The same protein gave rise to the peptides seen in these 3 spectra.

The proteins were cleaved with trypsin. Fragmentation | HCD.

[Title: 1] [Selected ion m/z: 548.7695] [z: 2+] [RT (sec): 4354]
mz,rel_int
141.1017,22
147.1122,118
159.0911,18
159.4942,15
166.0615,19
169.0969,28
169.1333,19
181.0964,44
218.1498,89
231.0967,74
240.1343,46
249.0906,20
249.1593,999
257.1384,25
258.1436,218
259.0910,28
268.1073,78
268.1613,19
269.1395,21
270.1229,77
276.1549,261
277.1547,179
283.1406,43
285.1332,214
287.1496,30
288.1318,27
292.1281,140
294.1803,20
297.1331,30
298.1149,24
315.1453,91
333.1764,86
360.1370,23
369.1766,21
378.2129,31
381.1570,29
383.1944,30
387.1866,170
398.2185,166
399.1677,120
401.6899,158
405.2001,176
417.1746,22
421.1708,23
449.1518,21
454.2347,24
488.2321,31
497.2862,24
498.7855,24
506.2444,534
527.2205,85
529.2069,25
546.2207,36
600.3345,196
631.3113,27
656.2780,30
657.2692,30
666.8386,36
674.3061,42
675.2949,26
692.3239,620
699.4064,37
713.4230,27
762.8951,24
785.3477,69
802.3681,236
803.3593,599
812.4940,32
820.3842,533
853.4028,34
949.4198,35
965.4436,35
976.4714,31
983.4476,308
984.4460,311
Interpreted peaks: a2 (249.1593) | y5 (692.3239) | y4 (506.2444) | y6 (820.3842) | y7+i (984.4460) | y7 (983.4476) | y2 (276.1549) | y6-H2O (802.3681) | y2-H2O (258.1436) | b2 (277.1547) | y3 (405.2001) | y3-H2O (387.1866) | y6-H2O²⁺ (401.6899) | int(YQ) (292.1281) | int(WTE-H2O) (399.1677) | y1 (147.1122) | int(QW) (315.1453) | int(WT-H2O) (270.1229) | int(TE) (231.0967) | int(WTEE) (546.2207) | y7-H2O (965.4436) | y4-H2O (488.2321) | int(QW-CO) (287.1496) | int(EE) (259.0910) | int(WT) (288.1318) | y5-NH3 (675.2949) | int(TEE) (360.1370) | int(WTE) (417.1746) | imm(W) (159.0911)
Best match: LYQWTEEK 0.99

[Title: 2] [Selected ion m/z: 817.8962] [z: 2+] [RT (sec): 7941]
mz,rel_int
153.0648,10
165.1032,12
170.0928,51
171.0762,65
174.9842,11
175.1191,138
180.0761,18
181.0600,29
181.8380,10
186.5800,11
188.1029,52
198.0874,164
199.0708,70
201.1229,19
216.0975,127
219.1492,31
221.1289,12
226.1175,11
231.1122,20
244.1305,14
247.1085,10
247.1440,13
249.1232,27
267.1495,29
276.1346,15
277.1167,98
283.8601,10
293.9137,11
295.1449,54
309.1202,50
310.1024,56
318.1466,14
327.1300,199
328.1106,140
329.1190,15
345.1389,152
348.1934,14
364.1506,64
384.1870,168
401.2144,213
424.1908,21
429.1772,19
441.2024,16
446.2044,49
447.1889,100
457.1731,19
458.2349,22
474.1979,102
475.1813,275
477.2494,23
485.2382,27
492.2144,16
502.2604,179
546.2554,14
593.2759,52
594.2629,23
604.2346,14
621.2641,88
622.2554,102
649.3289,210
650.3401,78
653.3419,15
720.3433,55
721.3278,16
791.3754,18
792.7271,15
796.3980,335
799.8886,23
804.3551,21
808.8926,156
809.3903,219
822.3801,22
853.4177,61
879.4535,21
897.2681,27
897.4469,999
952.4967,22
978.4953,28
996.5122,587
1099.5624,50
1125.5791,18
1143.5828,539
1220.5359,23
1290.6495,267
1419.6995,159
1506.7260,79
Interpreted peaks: y7 (897.4469) | y8 (996.5122) | y9 (1143.5828) | y6 (796.3980) | b4-NH3 (475.1813) | y10 (1290.6495) | parent-H2O²⁺+i (809.3903) | y3 (401.2144) | y5 (649.3289) | b3-H2O (327.1300) | y4 (502.2604) | y3-NH3 (384.1870) | b2-H2O (198.0874) | y11 (1419.6995) | parent-H2O²⁺ (808.8926) | b3 (345.1389) | b3-NH3 (328.1106) | y1 (175.1191) | b2 (216.0975) | b4-H2O (474.1979) | b5-NH3 (622.2554) | int(EF) (277.1167) | b5-H2O (621.2641) | y12 (1506.7260) | b2-NH3 (199.0708) | int(SEF) (364.1506) | int(FF) (295.1449) | a2 (188.1029) | int(FV-CO) (219.1492) | int(FF-CO) (267.1495) | y8-H2O (978.4953) | int(TF) (249.1232) | y4-NH3 (485.2382) | int(TF-H2O) (231.1122) | int(VT) (201.1229) | y9-H2O (1125.5791) | int(FVT) (348.1934) | int(FV) (247.1440) | int(TF-CO) (221.1289)
Best match: QSEFFVTFFTPER 0.99

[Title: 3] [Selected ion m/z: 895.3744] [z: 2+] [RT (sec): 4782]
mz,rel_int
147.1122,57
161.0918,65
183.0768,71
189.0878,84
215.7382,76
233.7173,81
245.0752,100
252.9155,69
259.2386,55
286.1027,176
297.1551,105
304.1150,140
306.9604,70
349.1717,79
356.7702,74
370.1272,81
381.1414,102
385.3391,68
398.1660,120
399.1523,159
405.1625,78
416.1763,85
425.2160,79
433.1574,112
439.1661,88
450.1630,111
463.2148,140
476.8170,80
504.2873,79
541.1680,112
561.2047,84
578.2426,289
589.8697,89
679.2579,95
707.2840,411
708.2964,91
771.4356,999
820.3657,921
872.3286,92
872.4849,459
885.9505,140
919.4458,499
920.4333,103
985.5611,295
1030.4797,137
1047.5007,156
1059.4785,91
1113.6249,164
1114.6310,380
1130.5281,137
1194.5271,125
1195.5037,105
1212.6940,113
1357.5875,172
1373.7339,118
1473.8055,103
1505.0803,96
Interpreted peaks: y7 (820.3657) | y8 (919.4458) | y6 (707.2840) | y5 (578.2426) | b3-H2O (286.1027) | y11 (1357.5875) | y9 (1047.5007) | b3 (304.1150) | y4 (463.2148) | y9-NH3 (1030.4797) | y10-CH4SO (1130.5281) | y10 (1194.5271) | b4 (433.1574) | b10-NH3 (1195.5037) | int(DE) (245.0752) | b6-CH4SO (679.2579) | int(YM[Oxidation]Q) (439.1661) | y5-NH3 (561.2047) | b2 (189.0878) | y3 (349.1717) | a4 (405.1625) | a2 (161.0918) | y1 (147.1122)
Best match: TSDEYM[Oxidation]QVLEDNSDK 0.99
Probable second peptide in the scan: QADTC[Carbamidomethyl]VQLTPAQQLSK (2+), giving b4 (416.1763) | y7 (771.4356) | y8 (872.4849) | y9 (985.5611) | y10 (1113.6249) | y11 (1212.6940)

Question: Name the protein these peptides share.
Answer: Lipoprotein (B9G79_03730, A0A1Z3N5Q1, Bdellovibrio bacteriovorus).

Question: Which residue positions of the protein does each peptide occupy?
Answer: TSDEYMQVLEDNSDK (31-45), LYQWTEEK (78-85), QSEFFVTFFTPER (100-112).

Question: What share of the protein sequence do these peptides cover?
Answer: The protein has 198 residues and they cover 36 of them (18%).